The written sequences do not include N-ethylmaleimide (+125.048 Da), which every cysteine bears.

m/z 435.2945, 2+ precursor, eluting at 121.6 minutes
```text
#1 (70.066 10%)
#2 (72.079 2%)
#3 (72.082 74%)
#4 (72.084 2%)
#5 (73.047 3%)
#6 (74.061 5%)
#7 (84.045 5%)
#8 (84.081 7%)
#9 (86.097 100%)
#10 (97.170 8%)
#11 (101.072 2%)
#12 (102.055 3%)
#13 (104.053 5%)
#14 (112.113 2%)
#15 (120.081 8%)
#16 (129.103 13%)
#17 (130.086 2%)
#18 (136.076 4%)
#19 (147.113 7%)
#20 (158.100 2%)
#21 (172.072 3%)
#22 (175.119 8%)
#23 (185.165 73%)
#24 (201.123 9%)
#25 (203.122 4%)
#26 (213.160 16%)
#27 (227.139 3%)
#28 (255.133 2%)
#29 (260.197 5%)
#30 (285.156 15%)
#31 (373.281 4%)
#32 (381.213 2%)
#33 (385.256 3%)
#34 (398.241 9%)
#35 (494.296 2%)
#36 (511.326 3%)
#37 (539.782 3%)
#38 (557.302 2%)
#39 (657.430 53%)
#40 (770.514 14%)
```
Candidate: VIGNILLK
Certainty: fairly confident, 95%
Elemental formula: C41H76N10O10 | Matched intensity: 80% | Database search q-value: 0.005
Peak assignments:
147.11 → y1
260.20 → y2
373.28 → y3
657.43 → y6
770.51 → y7
213.16 → b2
129.10 → y1-H2O
130.09 → y1-NH3
185.17 → a2
172.07 → internal GN
285.16 → internal IGN
398.24 → internal IGNI
72.08 → imm(V)
84.08 → imm(K-NH3)
86.10 → imm(L/I)

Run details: Source species: Drosophila melanogaster. Recorded for this sample: strain: S2R+; material: cells; genotype: control knockdown (lacZ dsRNA). The protein sample was treated with trypsin for digestion. Instrument: Q Exactive Plus; fragmentation: HCD.